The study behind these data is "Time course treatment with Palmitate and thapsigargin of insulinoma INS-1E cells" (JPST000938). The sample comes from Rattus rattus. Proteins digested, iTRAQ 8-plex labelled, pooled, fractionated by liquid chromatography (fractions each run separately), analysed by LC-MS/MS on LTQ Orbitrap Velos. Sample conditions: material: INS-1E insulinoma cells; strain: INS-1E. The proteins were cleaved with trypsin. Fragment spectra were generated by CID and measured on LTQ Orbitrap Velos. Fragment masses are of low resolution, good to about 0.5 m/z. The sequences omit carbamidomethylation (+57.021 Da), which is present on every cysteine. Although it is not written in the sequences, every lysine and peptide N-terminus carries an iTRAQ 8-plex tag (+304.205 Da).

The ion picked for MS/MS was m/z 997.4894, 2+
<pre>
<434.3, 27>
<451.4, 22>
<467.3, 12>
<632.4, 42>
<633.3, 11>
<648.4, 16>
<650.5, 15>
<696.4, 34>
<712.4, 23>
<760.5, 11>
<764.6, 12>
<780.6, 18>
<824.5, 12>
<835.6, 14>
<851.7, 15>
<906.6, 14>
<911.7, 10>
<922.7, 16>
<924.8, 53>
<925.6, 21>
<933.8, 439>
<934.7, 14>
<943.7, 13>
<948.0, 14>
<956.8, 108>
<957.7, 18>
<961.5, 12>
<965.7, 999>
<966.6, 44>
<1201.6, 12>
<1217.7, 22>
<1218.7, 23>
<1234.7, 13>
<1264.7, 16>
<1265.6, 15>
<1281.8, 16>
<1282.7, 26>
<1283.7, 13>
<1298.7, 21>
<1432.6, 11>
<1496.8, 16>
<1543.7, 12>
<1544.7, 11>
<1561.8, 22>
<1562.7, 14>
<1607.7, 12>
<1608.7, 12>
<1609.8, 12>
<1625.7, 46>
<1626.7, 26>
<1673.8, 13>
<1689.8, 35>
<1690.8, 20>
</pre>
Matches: {"EM[+15.9949]DQTM[+31.9898]AANAQK": "40%"}
Measured neutral mass: 1992.964 Da
Labelled peaks:
<pre>
<434.3, 27> ?
<451.4, 22> y1
<467.3, 12> ?
<632.4, 42> y3-18
<633.3, 11> y3-18 M+1
<648.4, 16> ?
<650.5, 15> y3
<696.4, 34> b3
<712.4, 23> ?
<760.5, 11> ?
<764.6, 12> ?
<780.6, 18> ?
<824.5, 12> ?
<835.6, 14> y5
<851.7, 15> ?
<906.6, 14> ?
<911.7, 10> ?
<922.7, 16> ?
<924.8, 53> ?
<925.6, 21> ?
<933.8, 439> ?
<934.7, 14> ?
<943.7, 13> ?
<948.0, 14> ?
<956.8, 108> ?
<957.7, 18> ?
<961.5, 12> ?
<965.7, 999> ?
<966.6, 44> ?
<1201.6, 12> ?
<1217.7, 22> ?
<1218.7, 23> ?
<1234.7, 13> ?
<1264.7, 16> ?
<1265.6, 15> ?
<1281.8, 16> ?
<1282.7, 26> ?
<1283.7, 13> ?
<1298.7, 21> y9
<1432.6, 11> ?
<1496.8, 16> ?
<1543.7, 12> ?
<1544.7, 11> ?
<1561.8, 22> ?
<1562.7, 14> ?
<1607.7, 12> ?
<1608.7, 12> ?
<1609.8, 12> ?
<1625.7, 46> ?
<1626.7, 26> ?
<1673.8, 13> ?
<1689.8, 35> ?
<1690.8, 20> ?
</pre>